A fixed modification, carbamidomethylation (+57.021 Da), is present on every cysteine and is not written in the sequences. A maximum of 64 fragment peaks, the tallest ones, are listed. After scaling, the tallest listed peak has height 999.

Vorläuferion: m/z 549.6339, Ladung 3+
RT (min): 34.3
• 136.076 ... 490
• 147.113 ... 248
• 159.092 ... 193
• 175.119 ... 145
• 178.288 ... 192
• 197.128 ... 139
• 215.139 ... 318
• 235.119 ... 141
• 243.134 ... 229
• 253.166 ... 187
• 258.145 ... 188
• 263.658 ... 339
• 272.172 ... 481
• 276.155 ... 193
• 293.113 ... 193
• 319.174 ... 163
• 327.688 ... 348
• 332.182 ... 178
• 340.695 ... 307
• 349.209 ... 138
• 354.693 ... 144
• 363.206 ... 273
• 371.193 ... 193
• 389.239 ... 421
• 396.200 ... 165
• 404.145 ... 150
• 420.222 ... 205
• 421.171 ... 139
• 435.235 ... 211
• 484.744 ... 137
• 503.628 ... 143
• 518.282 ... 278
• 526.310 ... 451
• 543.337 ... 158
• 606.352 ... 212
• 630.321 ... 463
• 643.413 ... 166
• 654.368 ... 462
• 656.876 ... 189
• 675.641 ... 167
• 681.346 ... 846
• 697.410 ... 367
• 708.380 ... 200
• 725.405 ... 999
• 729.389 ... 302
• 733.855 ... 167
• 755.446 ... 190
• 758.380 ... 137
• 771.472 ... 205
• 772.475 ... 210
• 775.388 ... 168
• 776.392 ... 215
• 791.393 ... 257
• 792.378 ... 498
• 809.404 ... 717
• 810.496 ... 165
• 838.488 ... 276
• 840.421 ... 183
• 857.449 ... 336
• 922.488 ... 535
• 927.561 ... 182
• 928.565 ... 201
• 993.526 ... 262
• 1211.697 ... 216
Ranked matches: {"LRQQQALQYELEK": 0.99}
PTMs: none; Elemental formula: C72H119N21O23; Theoretical neutral mass: 1645.8788 Da; Mass error: +0.7 ppm; Explained intensity: 60%; Protein: Z-ring associated protein G (zapG, P0ADW5); Taxon: Escherichia coli; Neutral mass: 1645.880 Da
Fragment ions: imm. Y at 136.076 | y(1) at 147.113 | internal EL-28 at 215.139 | internal EL at 243.134 | b(2)-17 at 253.166 | y(2)-18 at 258.145 | b(4)^2 at 263.658 | y(2) at 276.155 | internal YE at 293.113 | b(5)-17^2 at 319.174 | b(5)^2 at 327.688 | b(6)-17^2 at 354.693 | b(6)^2 at 363.206 | y(3) at 389.239 | y(6)-18^2 at 396.200 | internal QYE at 421.171 | y(4) at 518.282 | b(4) at 526.310 | b(5) at 654.368 | y(5) at 681.346 | a(6) at 697.410 | b(6)-17 at 708.380 | b(6) at 725.405 | y(6)-18 at 791.393 | y(6)-17 at 792.378 | y(6) at 809.404 | a(7) at 810.496 | b(7) at 838.488 | y(7) at 922.488 | y(8) at 993.526

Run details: The sample is from Escherichia coli. For digestion, trypsin was used. Tandem mass spectra were obtained on Orbitrap Fusion Lumos.